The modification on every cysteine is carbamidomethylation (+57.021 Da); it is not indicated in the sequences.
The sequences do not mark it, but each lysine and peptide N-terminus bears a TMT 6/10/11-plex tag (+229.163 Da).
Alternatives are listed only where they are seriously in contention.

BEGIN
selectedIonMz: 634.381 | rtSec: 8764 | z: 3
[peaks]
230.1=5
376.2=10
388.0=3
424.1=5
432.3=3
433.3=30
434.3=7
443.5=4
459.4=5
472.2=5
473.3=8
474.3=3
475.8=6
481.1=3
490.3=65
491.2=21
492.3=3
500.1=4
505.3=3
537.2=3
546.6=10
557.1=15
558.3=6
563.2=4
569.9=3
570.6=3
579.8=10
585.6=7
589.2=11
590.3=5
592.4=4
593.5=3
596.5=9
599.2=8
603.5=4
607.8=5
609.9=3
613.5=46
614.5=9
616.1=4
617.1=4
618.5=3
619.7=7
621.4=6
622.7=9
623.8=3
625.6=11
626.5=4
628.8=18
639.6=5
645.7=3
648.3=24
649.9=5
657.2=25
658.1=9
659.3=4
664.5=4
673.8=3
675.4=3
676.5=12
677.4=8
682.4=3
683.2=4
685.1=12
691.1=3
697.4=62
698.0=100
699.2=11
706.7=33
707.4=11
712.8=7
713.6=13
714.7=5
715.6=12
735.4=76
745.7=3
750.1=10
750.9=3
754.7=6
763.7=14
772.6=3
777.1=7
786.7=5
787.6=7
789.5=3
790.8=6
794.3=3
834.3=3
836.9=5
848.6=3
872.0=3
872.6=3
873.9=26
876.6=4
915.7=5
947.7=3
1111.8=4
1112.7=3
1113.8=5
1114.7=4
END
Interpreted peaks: 376.2 [y1 +K] | 433.3 [y2 +G] | 490.3 [y3 +G] | 676.5 [y5 +SV] | 789.5 [y6 +L] | 557.1 [b8++] | 613.5 [b9++ +L] | 657.2 [b10++ +S] | 706.7 [b11++ +V] | 735.4 [b12++ +G] | 763.7 [b13++ +G] | 473.3 [y3-NH3] | 697.4 [b11-H2O++] | 434.3 [y2 isotope] | 474.3 [y3-NH3 isotope] | 491.2 [y3 isotope]
Shortlist:
  YEHVLGALLSVGGK (0.99)
PTMs: only the fixed ones | Formula: C82[13C]8H147N19[15N]2O23 | Theoretical neutral mass: 1900.1188 Da | Intensity explained: 42% | From protein: Phosphatidylinositol 4-phosphate 3-kinase C2 domain-containing subunit alpha (PIK3C2A, O00443) | Protein's organism: Homo sapiens | Measured neutral mass: 1900.121 Da | Order taken from the database: Y1-L8

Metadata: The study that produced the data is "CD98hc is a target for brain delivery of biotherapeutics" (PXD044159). Sample source (organism): Homo sapiens. Peptides were produced with trypsin as the protease. Instrument: Orbitrap Fusion (fragmentation by CID). Fragment tolerance: 0.5 m/z.